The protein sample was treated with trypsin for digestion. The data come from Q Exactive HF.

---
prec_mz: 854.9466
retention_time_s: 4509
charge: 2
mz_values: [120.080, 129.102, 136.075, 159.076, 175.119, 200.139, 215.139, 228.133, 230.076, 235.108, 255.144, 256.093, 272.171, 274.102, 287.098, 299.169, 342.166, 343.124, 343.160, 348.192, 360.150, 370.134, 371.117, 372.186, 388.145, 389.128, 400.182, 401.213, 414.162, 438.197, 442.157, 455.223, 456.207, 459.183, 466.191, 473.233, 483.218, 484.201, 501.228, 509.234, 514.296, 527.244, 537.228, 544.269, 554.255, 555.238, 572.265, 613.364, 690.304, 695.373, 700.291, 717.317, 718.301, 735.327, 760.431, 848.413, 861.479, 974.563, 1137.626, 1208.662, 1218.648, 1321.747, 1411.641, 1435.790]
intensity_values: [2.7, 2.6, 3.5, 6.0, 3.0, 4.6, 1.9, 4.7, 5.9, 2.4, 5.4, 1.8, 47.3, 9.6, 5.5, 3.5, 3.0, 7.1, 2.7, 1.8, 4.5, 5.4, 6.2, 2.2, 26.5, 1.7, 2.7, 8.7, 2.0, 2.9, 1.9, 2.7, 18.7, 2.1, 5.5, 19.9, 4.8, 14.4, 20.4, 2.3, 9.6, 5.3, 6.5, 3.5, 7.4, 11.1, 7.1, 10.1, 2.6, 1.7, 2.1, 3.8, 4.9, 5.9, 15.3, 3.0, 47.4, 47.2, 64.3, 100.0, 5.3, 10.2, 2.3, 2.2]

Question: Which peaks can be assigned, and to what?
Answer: 175.119 = y1 | 272.171 = y2 | 401.213 = y3 | 514.296 = y4 | 613.364 = y5 | 760.431 = y6 | 861.479 = y7 | 974.563 = y8 | 1137.626 = y9 | 1208.662 = y10 | 1321.747 = y11 | 1435.790 = y12 | 159.076 = b2 | 274.102 = b3 | 388.145 = b4 | 501.228 = b5 | 572.265 = b6 | 735.327 = b7 | 848.413 = b8 | 255.144 = y2-NH3 | 256.093 = b3-H2O | 370.134 = b4-H2O | 371.117 = b4-NH3 | 483.218 = b5-H2O | 484.201 = b5-NH3 | 554.255 = b6-H2O | 555.238 = b6-NH3 | 717.317 = b7-H2O | 718.301 = b7-NH3 | 360.150 = a4 | 473.233 = a5 | 544.269 = a6 | 200.139 = internal NI-CO | 215.139 = internal IT | 228.133 = internal NI | 230.076 = internal DN | 235.108 = internal AY | 287.098 = internal GDN | 299.169 = internal NIA | 343.160 = internal DNI | 348.192 = internal IAY | 400.182 = internal GDNI | 120.080 = F immonium | 136.075 = Y immonium

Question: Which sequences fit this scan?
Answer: TGDNIAYITFVLEPR
Est. probability: 0.99

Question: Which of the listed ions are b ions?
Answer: b2, b3, b4, b5, b6, b7 and b8.